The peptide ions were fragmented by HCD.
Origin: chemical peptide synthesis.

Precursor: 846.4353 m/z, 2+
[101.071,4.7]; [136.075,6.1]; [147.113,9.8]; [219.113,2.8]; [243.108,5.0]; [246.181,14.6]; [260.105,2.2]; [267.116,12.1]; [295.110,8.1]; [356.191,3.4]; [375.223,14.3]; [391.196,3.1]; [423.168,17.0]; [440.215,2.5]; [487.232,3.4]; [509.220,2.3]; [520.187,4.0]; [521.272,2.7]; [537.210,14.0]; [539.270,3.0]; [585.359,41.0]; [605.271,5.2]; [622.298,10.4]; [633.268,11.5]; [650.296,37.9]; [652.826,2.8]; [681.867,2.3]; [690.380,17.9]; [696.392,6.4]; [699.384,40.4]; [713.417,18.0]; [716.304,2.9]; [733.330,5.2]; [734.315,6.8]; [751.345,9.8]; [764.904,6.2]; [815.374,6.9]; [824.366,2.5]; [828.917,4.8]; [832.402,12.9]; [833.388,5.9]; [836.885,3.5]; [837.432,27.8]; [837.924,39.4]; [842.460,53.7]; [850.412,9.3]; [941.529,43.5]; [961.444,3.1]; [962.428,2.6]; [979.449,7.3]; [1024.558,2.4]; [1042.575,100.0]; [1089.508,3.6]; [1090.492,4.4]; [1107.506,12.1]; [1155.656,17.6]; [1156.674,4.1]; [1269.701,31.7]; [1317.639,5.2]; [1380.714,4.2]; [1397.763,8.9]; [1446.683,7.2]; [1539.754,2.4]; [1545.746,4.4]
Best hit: YMQNLTVEQPIEVK
Match probability: 99%
Mods: none | Molecular formula: C75H122N18O24S | Error: -2.3 ppm | Share of listed intensity explained: 93% | Cleavages seen: 12 of 13
Identified fragments: 101.07 = immonium Q, 136.08 = immonium Y, 147.11 = y1, 243.11 = internal-QN, 246.18 = y2, 260.11 = internal-MQ, 267.12 = a2, 295.11 = b2, 356.19 = internal-QNL, 375.22 = y3, 423.17 = b3, 487.23 = internal-MQNL, 509.22 = a4, 520.19 = b4-NH3, 537.21 = b4, 585.36 = y5, 622.30 = a5, 633.27 = b5-NH3, 650.30 = b5, 690.38 = y12-H2O^2, 696.39 = y6-NH3, 699.38 = y12^2, 713.42 = y6, 733.33 = b6-H2O, 734.32 = b6-NH3, 751.35 = b6, 764.90 = y13^2, 832.40 = b7-H2O, 833.39 = b7-NH3, 837.43 = p-H2O^2, 837.92 = p-NH3^2, 842.46 = y7, 850.41 = b7, 941.53 = y8, 961.44 = b8-H2O, 962.43 = b8-NH3, 979.45 = b8, 1024.56 = y9-H2O, 1042.58 = y9, 1089.51 = b9-H2O, 1090.49 = b9-NH3, 1107.51 = b9, 1155.66 = y10, 1269.70 = y11, 1317.64 = b11, 1397.76 = y12, 1446.68 = b12, 1545.75 = b13